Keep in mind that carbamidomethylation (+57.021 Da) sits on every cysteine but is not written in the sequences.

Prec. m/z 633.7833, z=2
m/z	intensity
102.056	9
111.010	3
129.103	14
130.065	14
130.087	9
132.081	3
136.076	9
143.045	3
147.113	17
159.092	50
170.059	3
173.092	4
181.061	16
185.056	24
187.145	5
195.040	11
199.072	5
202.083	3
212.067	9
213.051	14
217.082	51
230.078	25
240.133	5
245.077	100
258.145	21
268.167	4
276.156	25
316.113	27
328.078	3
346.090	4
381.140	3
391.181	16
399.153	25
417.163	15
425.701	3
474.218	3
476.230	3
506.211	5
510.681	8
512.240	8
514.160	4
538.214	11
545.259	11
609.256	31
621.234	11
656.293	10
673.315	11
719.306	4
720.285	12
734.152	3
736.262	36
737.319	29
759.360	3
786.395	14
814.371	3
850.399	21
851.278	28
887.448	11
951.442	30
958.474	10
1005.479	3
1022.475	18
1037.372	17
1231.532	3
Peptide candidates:
#1 DEATLQAM[Oxidation]DEK: 99%
Elemental formula: C50H83N13O23S
Mass error: +5.9 ppm
Explained intensity: 60%
Cleavages seen: 9 of 10
Species: Homo sapiens
Precursor neutral mass: 1265.552 Da
Peak annotations: immonium E 102.056, y1-H2O 129.103, y1-NH3 130.087, y1 147.113, internal AT 173.092, a2 217.082, b2 245.077, y2-H2O 258.145, y2 276.156, b3 316.113, y3 391.181, b4-H2O 399.153, b4 417.163, y7²⁺ 425.701, y4-CH4SO 474.218, y8²⁺ 476.230, b5-H2O 512.240, y4 538.214, y5-CH4SO 545.259, y5 609.256, y6-CH4SO 673.315, y6-H2O 719.306, y6-NH3 720.285, y6 737.319, y7-CH4SO 786.395, y7 850.399, y8-CH4SO 887.448, y8 951.442, y9 1022.475
Likely co-fragmented peptide: DNWDDDDDEK (2+, m/z 633.73): b2 230.078, y4 506.211, y5 621.234, y6 736.262, y8 1037.372

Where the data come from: The sample was sourced from Homo sapiens. Sample details: method: Q Exactive, LC-MS/MS. The proteins were cleaved with trypsin. Ions fragmented via HCD.